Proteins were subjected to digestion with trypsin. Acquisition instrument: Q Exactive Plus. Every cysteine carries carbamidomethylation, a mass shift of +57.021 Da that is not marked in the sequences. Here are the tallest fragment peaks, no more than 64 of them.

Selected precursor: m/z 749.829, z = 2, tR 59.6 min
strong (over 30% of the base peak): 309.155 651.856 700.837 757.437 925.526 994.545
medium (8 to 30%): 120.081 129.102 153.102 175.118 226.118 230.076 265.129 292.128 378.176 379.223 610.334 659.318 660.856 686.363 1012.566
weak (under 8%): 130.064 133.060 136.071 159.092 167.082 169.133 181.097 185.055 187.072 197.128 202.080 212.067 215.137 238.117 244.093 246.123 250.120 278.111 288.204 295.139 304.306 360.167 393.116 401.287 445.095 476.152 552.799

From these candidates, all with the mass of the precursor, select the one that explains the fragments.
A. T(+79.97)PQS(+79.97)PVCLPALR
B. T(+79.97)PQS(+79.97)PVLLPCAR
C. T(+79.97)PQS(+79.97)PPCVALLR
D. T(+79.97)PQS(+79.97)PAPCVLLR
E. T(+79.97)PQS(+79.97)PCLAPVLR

Result: D, T(+79.97)PQS(+79.97)PAPCVLLR. For the b and y ions, the match counts are 4 for A, 3 for B, 5 for C, 7 for D and 4 for E.

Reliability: 0.99
Identified fragments:
925.53  y8
309.16  b3-H3PO4
994.55  y9-H3PO4
757.44  y6
700.84  prec-H3PO4 2+
659.32  y11 2+
175.12  y1
379.22  y6 2+
610.33  y11-H3PO4 2+
226.12  internal PQ
393.12  internal PQS(+79.97)
181.10  b2-H3PO4
288.20  y2
401.29  y3
476.15  b4-H3PO4